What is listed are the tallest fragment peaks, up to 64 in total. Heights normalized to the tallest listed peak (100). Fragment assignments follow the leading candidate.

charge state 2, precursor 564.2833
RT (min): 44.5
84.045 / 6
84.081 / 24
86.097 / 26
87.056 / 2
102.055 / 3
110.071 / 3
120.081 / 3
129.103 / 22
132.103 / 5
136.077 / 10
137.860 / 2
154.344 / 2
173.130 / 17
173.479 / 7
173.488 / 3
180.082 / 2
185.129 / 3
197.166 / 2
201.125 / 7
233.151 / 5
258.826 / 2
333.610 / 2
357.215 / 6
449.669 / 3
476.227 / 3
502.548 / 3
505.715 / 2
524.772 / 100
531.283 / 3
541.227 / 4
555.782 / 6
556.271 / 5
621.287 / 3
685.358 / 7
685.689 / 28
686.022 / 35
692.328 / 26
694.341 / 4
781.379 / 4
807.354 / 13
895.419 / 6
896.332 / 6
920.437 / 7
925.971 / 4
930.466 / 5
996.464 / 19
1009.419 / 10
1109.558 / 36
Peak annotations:
- y1 +L, 132.103
- y2 +T, 233.151
- b5, 531.283
- b6 +Y, 694.341
- b7 +S, 781.379
- b8 +N, 895.419
- b9 +T, 996.464
- immonium K-NH3, 84.081
- immonium L/I, 86.097
- immonium N, 87.056
- immonium Y, 136.077
Proposed peptide: KLSDSYSNTL
P(correct): 0.98
Precursor error: +1.3 ppm
Intensity explained: 21%
Protein match: BAR/IMD domain-containing adapter protein 2 (BAIAP2, Q9UQB8)
Residues: 332-341
Organism: Homo sapiens
Observed mass: 1126.552 Da

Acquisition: The origin of the sample is Homo sapiens. Sample details: run type: fraction series; strain: SK-N-MC expressing HLA-A*02:01; material: cells; health: Ewing sarcoma; treatment: untreated; extract: HLA class I peptides (bb7.2 immunoprecipitation); fraction: 5. Protease treatment was omitted before the peptides were measured. Tandem mass spectra were obtained on Orbitrap Fusion.